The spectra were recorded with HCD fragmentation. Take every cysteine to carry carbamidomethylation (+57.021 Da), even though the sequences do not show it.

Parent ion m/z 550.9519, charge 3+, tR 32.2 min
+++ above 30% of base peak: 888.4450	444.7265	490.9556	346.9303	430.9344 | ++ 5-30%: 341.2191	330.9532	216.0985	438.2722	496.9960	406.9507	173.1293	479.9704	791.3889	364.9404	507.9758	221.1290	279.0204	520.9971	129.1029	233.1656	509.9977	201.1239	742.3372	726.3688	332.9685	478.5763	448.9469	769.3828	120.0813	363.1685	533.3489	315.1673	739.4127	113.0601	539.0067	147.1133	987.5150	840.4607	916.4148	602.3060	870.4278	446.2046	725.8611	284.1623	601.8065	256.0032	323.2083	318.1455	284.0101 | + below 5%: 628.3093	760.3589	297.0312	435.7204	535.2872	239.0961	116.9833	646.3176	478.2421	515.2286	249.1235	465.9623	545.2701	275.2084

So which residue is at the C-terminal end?
Lysine [K].

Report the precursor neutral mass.
M = (m/z − 1.00728) × 3 = 1649.834 Da.

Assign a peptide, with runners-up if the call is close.
1. LSTFSQVPGSENEKK (confidence 0.99)

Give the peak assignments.
imm. F at 120.0813 | y1-H2O at 129.1029 | y1 at 147.1133 | a2 at 173.1293 | b2 at 201.1239 | y2 at 275.2084 | b3-H2O at 284.1623 | y5-H2O++ at 315.1673 | int. FSQ at 363.1685 | y8-H2O++ at 435.7204 | y8++ at 444.7265 | parent-NH3+++ at 545.2701 | y11++ at 601.8065 | y11++ M+1 at 602.3060 | b6-H2O at 646.3176 | y13++ at 725.8611 | y13++ M+1 at 726.3688 | y14++ at 769.3828 | y7 at 791.3889 | y8-H2O at 870.4278 | y8 at 888.4450 | y9 at 987.5150

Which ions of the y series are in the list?
y1, y2, y7, y8, y9, y11, y13 and y14.

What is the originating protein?
THO complex subunit 1 (THOC1, Q96FV9), residues 34 to 48.

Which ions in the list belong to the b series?
b2.

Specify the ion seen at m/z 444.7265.
For m/z 444.7265, the assignment is y8++: the last 8 residues (PGSENEKK), charge 2+.